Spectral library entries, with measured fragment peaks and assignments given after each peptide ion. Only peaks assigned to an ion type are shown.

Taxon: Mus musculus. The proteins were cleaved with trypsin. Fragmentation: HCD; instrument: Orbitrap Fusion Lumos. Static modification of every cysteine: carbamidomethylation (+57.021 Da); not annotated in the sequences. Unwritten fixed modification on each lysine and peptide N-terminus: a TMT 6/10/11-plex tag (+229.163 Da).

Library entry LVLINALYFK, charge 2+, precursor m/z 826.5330
BEGIN PEAKS
- 230.170 = 100.0 (cleaved tag)
- 442.322 = 73.6 (b2+)
- 343.254 = 67.7 (b1+)
- 555.407 = 60.4 (b3+)
- 376.276 = 48.6 (y1+)
- 686.407 = 43.6 (y3+)
- 523.345 = 33.8 (y2+)
- 782.534 = 31.2 (b5+)
- 984.571 = 29.4 (y6+)
- 315.259 = 29.0 (a1+)
- 853.570 = 26.7 (b6+)
- 668.491 = 26.2 (b4+)
- 120.081 = 18.9 (imm(F))
- 966.650 = 16.9 (b7+)
- 1097.654 = 14.3 (y7+)
- 799.493 = 13.8 (y4+)
- 870.530 = 13.4 (y5+)
- 527.411 = 12.0 (a3+)
- 414.328 = 11.7 (a2+)
- 299.172 = 8.8 (INA internal)
END PEAKS
Assignment confidence: 0.99

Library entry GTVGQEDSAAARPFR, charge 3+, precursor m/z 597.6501
BEGIN PEAKS
- 438.246 = 100.0 (y8++)
- 487.307 = 57.7 (b3+)
- 916.455 = 51.4 (b7+)
- 544.329 = 42.8 (b4+)
- 700.388 = 41.8 (y6-NH3+)
- 230.170 = 40.4 (cleaved tag)
- 672.387 = 39.6 (b5+)
- 419.240 = 39.3 (y3+)
- 175.119 = 38.1 (y1+)
- 629.351 = 33.4 (y5-NH3+)
- 388.239 = 28.8 (b2+)
- 858.456 = 25.5 (y8-NH3+)
- 771.425 = 21.9 (y7-NH3+)
- 801.429 = 20.8 (b6+)
- 1102.525 = 20.1 (y10-NH3+)
- 459.312 = 17.8 (a3+)
- 495.759 = 17.5 (y9++)
- 591.645 = 15.1 (p-H2O+++)
- 973.483 = 14.9 (y9-NH3+)
- 875.484 = 13.1 (y8+)
- 808.909 = 12.8 (b14++)
- 652.820 = 12.5 (y12++)
- 402.213 = 12.5 (y3-NH3+)
- 558.313 = 10.8 (y4-NH3+)
- 1287.606 = 10.7 (y12-NH3+)
- 686.853 = 10.3 (b12++)
- 1003.487 = 9.0 (b8+)
END PEAKS
Assignment confidence: 0.99